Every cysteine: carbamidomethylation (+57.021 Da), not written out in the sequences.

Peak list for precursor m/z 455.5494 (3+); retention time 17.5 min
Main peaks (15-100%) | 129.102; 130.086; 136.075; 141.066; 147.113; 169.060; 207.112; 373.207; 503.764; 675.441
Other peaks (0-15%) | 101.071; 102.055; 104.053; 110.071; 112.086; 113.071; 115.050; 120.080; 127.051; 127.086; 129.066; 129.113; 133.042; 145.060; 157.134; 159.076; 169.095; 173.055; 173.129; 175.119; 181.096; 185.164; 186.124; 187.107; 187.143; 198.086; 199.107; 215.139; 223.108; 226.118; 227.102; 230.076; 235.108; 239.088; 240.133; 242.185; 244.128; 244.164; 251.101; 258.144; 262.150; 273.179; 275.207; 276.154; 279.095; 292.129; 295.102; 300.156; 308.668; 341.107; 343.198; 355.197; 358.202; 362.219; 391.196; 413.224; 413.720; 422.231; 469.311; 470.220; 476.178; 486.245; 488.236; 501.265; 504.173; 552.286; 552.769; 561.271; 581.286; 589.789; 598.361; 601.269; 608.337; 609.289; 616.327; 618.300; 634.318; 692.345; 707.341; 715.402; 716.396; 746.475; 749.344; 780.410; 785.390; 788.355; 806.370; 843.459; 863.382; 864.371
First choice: EGGDYQVKDPEK (prob. 0.99)
Mods: none
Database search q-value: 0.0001
Measured neutral mass: 1363.626 Da
Interpreted peaks:
* 136.075 = imm(Y)
* 129.102 = y(1)-18
* 373.207 = y(3)
* 147.113 = y(1)
* 169.060 = b(2)-18
* 503.764 = y(8)^2
* 130.086 = y(1)-17
* 187.107 = y(3)^2
* 341.107 = b(4)-18
* 227.102 = int PE
* 715.402 = y(6)
* 616.327 = y(5)
* 488.236 = y(4)
* 589.789 = y(10)^2
* 292.129 = int YQ
* 561.271 = y(9)^2
* 308.668 = y(5)^2
* 618.300 = y(11)^2
* 102.055 = a(1)
* 413.720 = y(7)-17^2
* 145.060 = int GD-28
* 101.071 = imm(Q)
* 276.154 = y(2)
* 173.055 = int GD
* 413.224 = y(7)-18^2
* 504.173 = b(5)-18
* 199.107 = int PE-28
* 251.101 = int DY-28
* 258.144 = y(2)-18
* 422.231 = y(7)^2
* 115.050 = int GG
* 343.198 = int VKD
* 609.289 = y(11)-18^2
* 244.128 = int KD
* 300.156 = y(5)-17^2
* 391.196 = int YQV
* 358.202 = y(6)^2
* 552.769 = y(9)-17^2
* 470.220 = y(4)-18
* 355.197 = y(3)-18
* 279.095 = int DY
* 230.076 = int GGD
* 159.076 = a(2)
* 843.459 = y(7)

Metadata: Protease for the digest: trypsin.